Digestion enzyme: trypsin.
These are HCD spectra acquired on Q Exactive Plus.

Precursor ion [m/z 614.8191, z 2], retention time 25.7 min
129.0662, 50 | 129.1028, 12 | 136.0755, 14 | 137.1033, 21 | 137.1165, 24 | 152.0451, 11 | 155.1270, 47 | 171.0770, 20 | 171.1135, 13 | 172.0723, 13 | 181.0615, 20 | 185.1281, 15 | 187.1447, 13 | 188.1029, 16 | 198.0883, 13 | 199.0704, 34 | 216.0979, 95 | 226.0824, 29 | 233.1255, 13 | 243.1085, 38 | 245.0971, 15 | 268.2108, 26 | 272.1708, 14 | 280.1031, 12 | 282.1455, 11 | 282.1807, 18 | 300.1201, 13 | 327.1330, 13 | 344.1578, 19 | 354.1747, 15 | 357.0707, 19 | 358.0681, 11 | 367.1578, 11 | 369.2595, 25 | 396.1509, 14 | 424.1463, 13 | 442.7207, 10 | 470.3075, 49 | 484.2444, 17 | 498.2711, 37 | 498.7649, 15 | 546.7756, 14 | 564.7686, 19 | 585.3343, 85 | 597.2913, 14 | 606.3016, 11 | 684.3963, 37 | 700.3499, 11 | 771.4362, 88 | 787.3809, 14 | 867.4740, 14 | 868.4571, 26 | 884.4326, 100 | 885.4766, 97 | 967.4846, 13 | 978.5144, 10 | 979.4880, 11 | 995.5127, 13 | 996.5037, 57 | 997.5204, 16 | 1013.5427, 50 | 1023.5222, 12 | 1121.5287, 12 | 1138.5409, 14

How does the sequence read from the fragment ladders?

The precursor at m/z 614.8191 with charge 2+ has a neutral mass of 1227.624 Da.

Beginning at water plus a proton (19.018), read the y ions from the C-terminus:
y1 155.1270: +136.1092 = K(+8.01)
y2 268.2108: +113.0838 = L/I
y3 369.2595: +101.0487 = T
y4 470.3075: +101.0480 = T
y5 585.3343: +115.0268 = D
y6 684.3963: +99.0620 = V
y7 771.4362: +87.0399 = S
y8 885.4766: +114.0404 = N
y9 1013.5427: +128.0661 = Q
Spacing between the final y ion and MH+: 215.09 = a gap consistent with N + T, or Q + S

From a start of one proton (1.007), the b ions read from the N-terminal end:
b2 216.0979: +215.0906 = a gap consistent with N + T, or Q + S
b3 344.1578: +128.0599 = Q

So far the sequence reads [215.0906]QNSVDTTLK[+8.0142], with masses in place of the unread parts. L is written for L/I.

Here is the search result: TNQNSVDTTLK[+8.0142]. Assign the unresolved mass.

215.0906: TN, 215.091 by calculation
Whole peptide: calculated 1227.619 Da, measured 1227.624.

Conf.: almost certain, 99%
Assigned peaks:
y1-H2O 137.1165
y1 155.1270
a2 188.1029
b2-H2O 198.0883
b2-NH3 199.0704
b2 216.0979
int. NQ 243.1085
y2 268.2108
b3-NH3 327.1330
b3 344.1578
y3 369.2595
y4 470.3075
y9-H2O^2+ 498.2711
y5 585.3343
precursor-NH3^2+ 606.3016
y6 684.3963
y7 771.4362
y8-H2O 867.4740
y8-NH3 868.4571
y8 885.4766
y9-NH3 996.5037
y9 1013.5427